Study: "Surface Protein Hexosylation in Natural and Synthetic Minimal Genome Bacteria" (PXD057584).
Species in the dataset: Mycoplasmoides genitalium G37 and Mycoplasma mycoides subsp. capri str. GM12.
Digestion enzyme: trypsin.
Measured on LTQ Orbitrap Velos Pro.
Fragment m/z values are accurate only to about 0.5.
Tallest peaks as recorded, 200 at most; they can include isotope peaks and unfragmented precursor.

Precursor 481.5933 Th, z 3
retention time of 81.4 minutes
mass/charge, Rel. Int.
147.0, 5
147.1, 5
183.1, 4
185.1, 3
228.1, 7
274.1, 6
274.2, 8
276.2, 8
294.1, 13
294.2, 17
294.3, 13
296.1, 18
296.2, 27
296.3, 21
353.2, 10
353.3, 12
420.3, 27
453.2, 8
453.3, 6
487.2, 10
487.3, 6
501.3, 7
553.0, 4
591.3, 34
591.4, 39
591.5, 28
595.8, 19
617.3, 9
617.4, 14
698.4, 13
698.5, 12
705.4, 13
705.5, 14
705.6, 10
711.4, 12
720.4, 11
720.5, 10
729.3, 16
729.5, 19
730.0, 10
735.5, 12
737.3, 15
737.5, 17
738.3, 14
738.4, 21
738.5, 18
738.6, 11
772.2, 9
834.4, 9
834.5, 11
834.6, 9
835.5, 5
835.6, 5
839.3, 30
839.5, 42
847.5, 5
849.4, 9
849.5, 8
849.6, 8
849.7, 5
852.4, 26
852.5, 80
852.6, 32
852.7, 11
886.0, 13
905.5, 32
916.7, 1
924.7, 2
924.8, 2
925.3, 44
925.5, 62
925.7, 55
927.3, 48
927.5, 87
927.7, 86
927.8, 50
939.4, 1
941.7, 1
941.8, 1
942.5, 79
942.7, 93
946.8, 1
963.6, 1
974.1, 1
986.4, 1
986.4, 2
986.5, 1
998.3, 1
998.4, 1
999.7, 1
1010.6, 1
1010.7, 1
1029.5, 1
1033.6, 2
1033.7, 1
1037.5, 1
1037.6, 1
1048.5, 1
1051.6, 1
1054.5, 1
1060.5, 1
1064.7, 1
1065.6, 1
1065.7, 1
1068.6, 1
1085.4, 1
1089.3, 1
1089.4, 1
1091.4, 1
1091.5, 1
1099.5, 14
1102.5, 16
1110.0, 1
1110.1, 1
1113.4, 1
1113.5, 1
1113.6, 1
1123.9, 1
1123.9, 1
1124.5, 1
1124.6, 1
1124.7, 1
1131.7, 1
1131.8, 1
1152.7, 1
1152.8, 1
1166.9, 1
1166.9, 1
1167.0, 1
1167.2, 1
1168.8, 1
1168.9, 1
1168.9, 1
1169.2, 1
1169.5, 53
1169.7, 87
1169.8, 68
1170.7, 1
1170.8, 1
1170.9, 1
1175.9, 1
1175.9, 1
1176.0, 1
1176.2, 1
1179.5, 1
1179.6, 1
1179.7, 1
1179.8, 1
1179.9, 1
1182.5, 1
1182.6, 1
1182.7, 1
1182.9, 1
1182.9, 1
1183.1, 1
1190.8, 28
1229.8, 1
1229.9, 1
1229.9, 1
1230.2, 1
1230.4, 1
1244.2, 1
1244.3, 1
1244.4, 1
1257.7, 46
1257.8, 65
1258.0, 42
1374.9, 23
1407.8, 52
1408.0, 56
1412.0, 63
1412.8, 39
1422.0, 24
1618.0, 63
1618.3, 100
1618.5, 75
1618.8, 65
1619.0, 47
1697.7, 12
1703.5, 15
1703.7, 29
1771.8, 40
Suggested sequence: HLNILNFTDVEK
Estimated probability: 50%
Precursor neutral mass: 1441.758 Da
Fragment assignments: y5 or b5 591.3, y7 or b7 852.4, y6 738.4, b5^2 or y5^2 296.1, b6 705.5, b6^2 353.3, b7-H2O or y7-H2O 834.4, y2 276.2, y1 147.1, b3^2 183.1